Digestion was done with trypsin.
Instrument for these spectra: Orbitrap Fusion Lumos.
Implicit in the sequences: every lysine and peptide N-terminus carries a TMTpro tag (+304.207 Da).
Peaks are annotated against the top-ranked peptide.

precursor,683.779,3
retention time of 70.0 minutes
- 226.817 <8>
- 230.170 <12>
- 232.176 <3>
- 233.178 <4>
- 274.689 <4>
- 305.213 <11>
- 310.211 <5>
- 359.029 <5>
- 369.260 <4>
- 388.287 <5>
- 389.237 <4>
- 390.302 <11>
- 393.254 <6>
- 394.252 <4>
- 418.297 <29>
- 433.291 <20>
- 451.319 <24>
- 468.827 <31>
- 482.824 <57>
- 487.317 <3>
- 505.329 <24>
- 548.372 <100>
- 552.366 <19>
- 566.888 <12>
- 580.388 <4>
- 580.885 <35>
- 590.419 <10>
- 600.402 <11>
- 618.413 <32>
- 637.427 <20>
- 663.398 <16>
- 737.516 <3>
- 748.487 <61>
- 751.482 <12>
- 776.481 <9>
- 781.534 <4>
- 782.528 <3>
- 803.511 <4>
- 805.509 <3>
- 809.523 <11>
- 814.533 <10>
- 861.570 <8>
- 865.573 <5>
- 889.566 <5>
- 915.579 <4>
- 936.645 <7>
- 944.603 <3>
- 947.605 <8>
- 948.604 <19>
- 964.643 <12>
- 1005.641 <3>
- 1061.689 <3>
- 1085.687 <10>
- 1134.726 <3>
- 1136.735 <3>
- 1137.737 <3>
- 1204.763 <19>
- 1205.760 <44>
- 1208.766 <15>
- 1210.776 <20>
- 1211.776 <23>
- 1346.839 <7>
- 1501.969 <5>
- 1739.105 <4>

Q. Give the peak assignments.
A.
* 274.689 = y2++
* 305.213 = cleaved tag
* 310.211 = int(PVL)
* 369.260 = b1++
* 433.291 = b3++
* 451.319 = y1
* 482.824 = b4++
* 548.372 = y2
* 580.885 = b6++
* 637.427 = b7++
* 663.398 = y3
* 737.516 = b1
* 751.482 = b9++
* 776.481 = y4
* 865.573 = b3
* 889.566 = y5
* 936.645 = a4
* 964.643 = b4
* 1061.689 = b5
* 1085.687 = y7
* 1501.969 = b9

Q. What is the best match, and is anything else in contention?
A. KAGVPVLIDPK
Probability correct: 0.99
Probable co-eluting peptide: ISLPVTK [z=2] - b2 505.329, y2 552.366, b3 618.413, y4 748.487, b5 814.533, y5 861.570, b6 915.579, y6 948.604